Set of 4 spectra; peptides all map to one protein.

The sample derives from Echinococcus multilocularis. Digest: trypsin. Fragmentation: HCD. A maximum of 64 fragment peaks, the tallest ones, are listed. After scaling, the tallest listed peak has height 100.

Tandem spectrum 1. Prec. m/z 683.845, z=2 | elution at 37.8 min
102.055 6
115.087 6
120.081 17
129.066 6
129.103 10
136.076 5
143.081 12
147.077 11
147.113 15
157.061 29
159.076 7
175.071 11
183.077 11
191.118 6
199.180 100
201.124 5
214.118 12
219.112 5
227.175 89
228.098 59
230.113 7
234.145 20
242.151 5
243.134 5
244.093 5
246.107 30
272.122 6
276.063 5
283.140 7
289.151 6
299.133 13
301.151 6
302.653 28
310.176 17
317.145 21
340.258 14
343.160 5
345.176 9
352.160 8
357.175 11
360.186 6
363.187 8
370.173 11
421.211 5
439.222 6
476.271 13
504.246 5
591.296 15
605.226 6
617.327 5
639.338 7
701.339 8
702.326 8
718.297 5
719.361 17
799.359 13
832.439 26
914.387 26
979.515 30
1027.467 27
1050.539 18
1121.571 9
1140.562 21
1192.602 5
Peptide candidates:
- SSAAAFLQDLESK, confident
What each peak is: 102.055 imm E, 115.087 AA-CO internal, 120.081 imm F, 129.103 y1-H2O, 143.081 AA internal, 147.077 a2, 147.113 y1, 157.061 b2-H2O, 159.076 SA internal, 175.071 b2, 191.118 AF-CO internal, 214.118 AAA internal, 219.112 AF internal, 228.098 b3-H2O, 230.113 SAA internal, 234.145 y2, 242.151 LQ internal, 243.134 LE internal, 244.093 QD internal, 246.107 b3, 289.151 a4, 299.133 b4-H2O, 301.151 SAAA internal, 317.145 b4, 345.176 y3-H2O, 357.175 LQD internal, 360.186 y6++, 363.187 y3, 370.173 b5-H2O, 476.271 y4, 504.246 FLQD internal, 591.296 y5, 701.339 y6-H2O, 702.326 y6-NH3, 719.361 y6, 832.439 y7, 979.515 y8, 1050.539 y9, 1121.571 y10, 1192.602 y11
Apparently also in the isolation window: ILLLDC(+57.02)SLEYK [z=2] - 227.175 b2, 310.176 y2, 340.258 b3, 439.222 y3, 639.338 y5, 799.359 y6, 914.387 y7, 1140.562 y9

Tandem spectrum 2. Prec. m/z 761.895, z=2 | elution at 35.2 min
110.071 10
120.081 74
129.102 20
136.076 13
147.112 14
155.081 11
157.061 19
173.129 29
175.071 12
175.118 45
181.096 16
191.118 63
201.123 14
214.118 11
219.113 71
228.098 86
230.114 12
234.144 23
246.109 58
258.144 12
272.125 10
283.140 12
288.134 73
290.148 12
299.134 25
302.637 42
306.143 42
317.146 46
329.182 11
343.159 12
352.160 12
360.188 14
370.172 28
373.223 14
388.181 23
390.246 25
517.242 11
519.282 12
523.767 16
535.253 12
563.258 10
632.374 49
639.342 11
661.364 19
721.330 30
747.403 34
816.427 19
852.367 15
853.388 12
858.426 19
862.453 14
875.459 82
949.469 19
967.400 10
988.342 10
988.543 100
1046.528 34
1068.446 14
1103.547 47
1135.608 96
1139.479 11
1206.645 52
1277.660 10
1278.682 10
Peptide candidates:
- SSAAAFLQDLESKR, confident
What each peak is: 120.081 imm F, 157.061 b2-H2O, 175.071 b2, 175.118 y1, 191.118 AF-CO internal, 214.118 AAA internal, 219.113 AF internal, 228.098 b3-H2O, 230.114 SAA internal, 246.109 b3, 290.148 AAF internal, 299.134 b4-H2O, 317.146 b4, 360.188 a5, 370.172 b5-H2O, 373.223 y3-NH3, 388.181 b5, 390.246 y3, 517.242 b6-H2O, 519.282 y4, 535.253 b6, 632.374 y5, 639.342 y11++, 747.403 y6, 858.426 y7-NH3, 875.459 y7, 988.543 y8, 1135.608 y9, 1206.645 y10

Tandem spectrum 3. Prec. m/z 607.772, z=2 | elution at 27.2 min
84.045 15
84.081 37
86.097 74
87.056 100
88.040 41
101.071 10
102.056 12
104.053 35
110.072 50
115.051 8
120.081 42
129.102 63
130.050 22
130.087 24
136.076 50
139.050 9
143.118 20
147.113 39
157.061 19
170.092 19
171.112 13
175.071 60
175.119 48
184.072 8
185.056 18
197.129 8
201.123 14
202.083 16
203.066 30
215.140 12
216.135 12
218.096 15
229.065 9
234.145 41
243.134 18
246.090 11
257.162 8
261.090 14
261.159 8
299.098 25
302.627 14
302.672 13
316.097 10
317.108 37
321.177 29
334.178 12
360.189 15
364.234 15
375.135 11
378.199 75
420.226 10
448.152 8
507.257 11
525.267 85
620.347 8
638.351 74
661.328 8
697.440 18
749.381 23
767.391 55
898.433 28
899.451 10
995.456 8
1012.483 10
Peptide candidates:
- DSNMELFGSSK, confident
What each peak is: 84.045 imm E-H2O, 84.081 imm K-NH3, 86.097 imm L/I, 87.056 imm N, 88.040 a1, 102.056 imm E, 104.053 imm M, 120.081 imm F, 129.102 y1-H2O, 130.087 y1-NH3, 147.113 y1, 175.071 a2, 184.072 SN-H2O internal, 185.056 b2-H2O, 202.083 SN internal, 203.066 b2, 215.140 EL-CO internal, 216.135 y2-H2O, 218.096 NM-CO internal, 234.145 y2, 243.134 EL internal, 246.090 NM internal, 261.090 ME internal, 261.159 LF internal, 299.098 b3-H2O, 317.108 b3, 321.177 y3, 360.189 y4-H2O, 375.135 NME internal, 378.199 y4, 448.152 b4, 507.257 y5-H2O, 525.267 y5, 638.351 y6, 749.381 y7-H2O, 767.391 y7, 898.433 y8, 995.456 y9-NH3, 1012.483 y9

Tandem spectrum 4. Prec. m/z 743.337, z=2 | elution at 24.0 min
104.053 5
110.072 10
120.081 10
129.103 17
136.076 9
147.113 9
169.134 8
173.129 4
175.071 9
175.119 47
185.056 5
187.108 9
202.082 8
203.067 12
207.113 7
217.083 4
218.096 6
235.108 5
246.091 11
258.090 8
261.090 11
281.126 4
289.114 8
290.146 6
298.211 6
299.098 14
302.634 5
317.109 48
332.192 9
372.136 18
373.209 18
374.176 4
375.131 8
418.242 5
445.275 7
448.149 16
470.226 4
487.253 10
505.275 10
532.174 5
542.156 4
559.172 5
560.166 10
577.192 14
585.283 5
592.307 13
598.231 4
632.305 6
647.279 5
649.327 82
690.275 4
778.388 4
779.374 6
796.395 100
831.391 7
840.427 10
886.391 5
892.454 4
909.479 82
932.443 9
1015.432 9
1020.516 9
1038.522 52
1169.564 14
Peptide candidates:
- DSNMELFGSSKDR, confident
What each peak is: 104.053 imm M, 120.081 imm F, 175.071 a2, 175.119 y1, 185.056 b2-H2O, 202.082 SN internal, 203.067 b2, 218.096 NM-CO internal, 246.091 NM internal, 261.090 ME internal, 289.114 a3, 290.146 y2, 299.098 b3-H2O, 317.109 b3, 374.176 MEL internal, 375.131 NME internal, 418.242 y3, 448.149 b4, 505.275 y4, 560.166 b5-NH3, 577.192 b5, 585.283 y10++, 592.307 y5, 632.305 y6-NH3, 647.279 b12-H2O++, 649.327 y6, 690.275 b6, 778.388 y7-H2O, 779.374 y7-NH3, 796.395 y7, 892.454 y8-NH3, 909.479 y8, 1020.516 y9-H2O, 1038.522 y9, 1169.564 y10

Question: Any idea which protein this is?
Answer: Actin modulator protein (EmuJ_000882500, A0A068Y8T5).

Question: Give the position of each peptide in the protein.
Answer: DSNMELFGSSK (56-66), DSNMELFGSSKDR (56-68), SSAAAFLQDLESK (262-274), SSAAAFLQDLESKR (262-275).

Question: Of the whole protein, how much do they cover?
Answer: 27 of 408 amino acid residues (7%).